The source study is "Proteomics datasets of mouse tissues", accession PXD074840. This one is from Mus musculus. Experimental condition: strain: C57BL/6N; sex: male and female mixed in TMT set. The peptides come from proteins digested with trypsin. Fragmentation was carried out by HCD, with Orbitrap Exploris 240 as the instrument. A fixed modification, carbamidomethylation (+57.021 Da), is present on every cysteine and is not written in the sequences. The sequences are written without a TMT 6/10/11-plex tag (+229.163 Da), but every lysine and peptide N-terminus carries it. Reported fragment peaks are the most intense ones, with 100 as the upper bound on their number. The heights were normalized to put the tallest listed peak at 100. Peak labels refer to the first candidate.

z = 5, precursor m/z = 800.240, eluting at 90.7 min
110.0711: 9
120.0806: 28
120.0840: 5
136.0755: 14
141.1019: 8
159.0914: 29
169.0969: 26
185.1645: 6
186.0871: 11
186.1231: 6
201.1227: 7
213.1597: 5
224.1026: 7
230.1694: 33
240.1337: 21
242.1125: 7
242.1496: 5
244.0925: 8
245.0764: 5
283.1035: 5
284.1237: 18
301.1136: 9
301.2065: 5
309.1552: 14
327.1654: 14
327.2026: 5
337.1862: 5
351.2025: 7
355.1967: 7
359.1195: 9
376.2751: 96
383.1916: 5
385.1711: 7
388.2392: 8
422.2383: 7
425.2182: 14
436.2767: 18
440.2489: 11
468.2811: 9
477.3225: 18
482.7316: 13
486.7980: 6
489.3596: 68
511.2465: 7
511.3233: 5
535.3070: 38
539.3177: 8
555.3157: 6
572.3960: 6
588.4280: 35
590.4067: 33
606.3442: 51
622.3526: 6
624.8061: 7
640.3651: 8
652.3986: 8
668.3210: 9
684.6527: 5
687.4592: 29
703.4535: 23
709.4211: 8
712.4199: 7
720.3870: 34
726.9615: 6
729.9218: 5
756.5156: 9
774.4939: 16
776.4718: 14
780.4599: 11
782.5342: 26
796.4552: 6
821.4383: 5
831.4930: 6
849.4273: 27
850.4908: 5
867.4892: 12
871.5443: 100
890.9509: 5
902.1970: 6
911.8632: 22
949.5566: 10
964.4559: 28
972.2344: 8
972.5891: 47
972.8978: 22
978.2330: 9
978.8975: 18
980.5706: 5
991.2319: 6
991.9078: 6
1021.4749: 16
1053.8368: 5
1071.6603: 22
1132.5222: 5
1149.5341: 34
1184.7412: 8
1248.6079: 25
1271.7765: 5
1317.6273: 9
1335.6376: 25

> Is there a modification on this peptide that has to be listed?
No modifications to list.

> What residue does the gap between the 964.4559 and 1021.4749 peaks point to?
The separation is 57.0190, consistent with glycine (G) at residue mass 57.0215.

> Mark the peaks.
120.0806 imm(F); 141.1019 int(PA-CO); 169.0969 int(PA); 185.1645 int(LV-CO); 186.0871 int(AN); 201.1227 int(SL); 213.1597 int(LV); 224.1026 int(SPG-H2O); 230.1694 cleaved tag; 240.1337 int(PAA); 242.1125 int(SPG); 242.1496 int(LAG); 244.0925 int(NE); 245.0764 int(ED); 284.1237 int(PAD); 301.1136 int(DGQ); 301.2065 b1; 327.1654 int(PAAS); 355.1967 int(PGSL); 359.1195 int(NED); 376.2751 y1; 383.1916 int(PADV); 385.1711 int(TPAD); 388.2392 b2; 436.2767 y6++; 440.2489 int(PAASL); 468.2811 int(PGSLL); 486.7980 y7++; 489.3596 y2; 535.3070 b3; 539.3177 int(PAASLV); 588.4280 y3; 606.3442 b4; 703.4535 y4; 720.3870 b5; 774.4939 y5; 821.4383 a6; 849.4273 b6; 871.5443 y6; 964.4559 b7; 972.5891 y7; 1021.4749 b8; 1071.6603 y8; 1149.5341 b9; 1184.7412 y9; 1248.6079 b10; 1271.7765 y10; 1317.6273 b11-H2O; 1335.6376 b11

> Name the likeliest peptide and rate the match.
1) ASFANEDGQVSPGSLLLAGAIAGMPAASLVTPADVIK - secure

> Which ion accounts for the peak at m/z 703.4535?
For m/z 703.4535, the assignment is y4: the last 4 residues (DVIK), charge 1+.

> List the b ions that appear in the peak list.
b1, b2, b3, b4, b5, b6, b7, b8, b9, b10 and b11.

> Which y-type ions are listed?
y1, y2, y3, y4, y5, y6, y7, y8, y9 and y10.

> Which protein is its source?
Electrogenic aspartate/glutamate antiporter SLC25A13, mitochondrial (Slc25a13, Q9QXX4), residues 510 to 546.